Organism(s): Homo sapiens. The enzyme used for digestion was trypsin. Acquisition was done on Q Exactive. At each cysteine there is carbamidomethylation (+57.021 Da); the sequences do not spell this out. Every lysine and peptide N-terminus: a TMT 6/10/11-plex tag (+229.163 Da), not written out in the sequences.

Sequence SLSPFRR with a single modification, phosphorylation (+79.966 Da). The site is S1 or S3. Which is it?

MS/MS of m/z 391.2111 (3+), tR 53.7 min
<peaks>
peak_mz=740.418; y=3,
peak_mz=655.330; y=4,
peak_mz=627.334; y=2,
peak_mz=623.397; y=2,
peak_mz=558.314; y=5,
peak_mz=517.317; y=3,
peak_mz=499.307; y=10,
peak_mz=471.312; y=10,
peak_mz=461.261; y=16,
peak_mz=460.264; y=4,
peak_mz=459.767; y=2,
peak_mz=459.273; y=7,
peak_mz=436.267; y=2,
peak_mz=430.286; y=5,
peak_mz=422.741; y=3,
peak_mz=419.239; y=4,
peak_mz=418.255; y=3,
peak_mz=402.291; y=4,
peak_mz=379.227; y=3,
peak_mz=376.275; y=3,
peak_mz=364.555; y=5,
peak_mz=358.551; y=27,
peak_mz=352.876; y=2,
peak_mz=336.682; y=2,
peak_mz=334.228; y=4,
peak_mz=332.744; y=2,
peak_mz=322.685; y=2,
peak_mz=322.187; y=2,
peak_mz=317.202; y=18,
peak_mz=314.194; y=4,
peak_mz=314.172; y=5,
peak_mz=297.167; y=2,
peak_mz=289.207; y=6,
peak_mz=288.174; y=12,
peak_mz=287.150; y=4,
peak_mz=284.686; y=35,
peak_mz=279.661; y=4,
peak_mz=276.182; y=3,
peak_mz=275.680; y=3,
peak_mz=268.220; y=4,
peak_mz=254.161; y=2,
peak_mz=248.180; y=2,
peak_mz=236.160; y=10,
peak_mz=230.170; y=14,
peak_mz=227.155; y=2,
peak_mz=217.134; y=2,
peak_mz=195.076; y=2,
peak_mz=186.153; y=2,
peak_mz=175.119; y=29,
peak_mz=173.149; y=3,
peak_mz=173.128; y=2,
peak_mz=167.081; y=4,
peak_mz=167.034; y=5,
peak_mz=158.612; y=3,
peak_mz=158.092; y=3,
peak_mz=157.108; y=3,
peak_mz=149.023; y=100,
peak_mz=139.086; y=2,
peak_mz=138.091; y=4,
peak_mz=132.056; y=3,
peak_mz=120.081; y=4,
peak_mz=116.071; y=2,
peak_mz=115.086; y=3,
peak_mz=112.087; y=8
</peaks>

The peptide is SLS(ph)PFRR, with the modification on S3. Compatible with b1 at 317.202 and b2 at 430.286: S3. Not compatible: S1.

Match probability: 0.99
What each peak is: 112.087 is imm R-NH3 | 120.081 is imm F | 157.108 is y1-H2O | 158.092 is y1-NH3 | 175.119 is y1 | 230.170 is tag ion | 279.661 is y4-NH3 2+ | 288.174 is y4 2+ | 289.207 is a1 | 314.194 is y2-NH3 | 317.202 is b1 | 322.685 is y5-H3PO4 2+ | 358.551 is precursor-H3PO4 3+ | 379.227 is y6-H3PO4 2+ | 402.291 is a2 | 430.286 is b2 | 461.261 is y3-NH3 | 499.307 is b3-H3PO4 | 558.314 is y4-NH3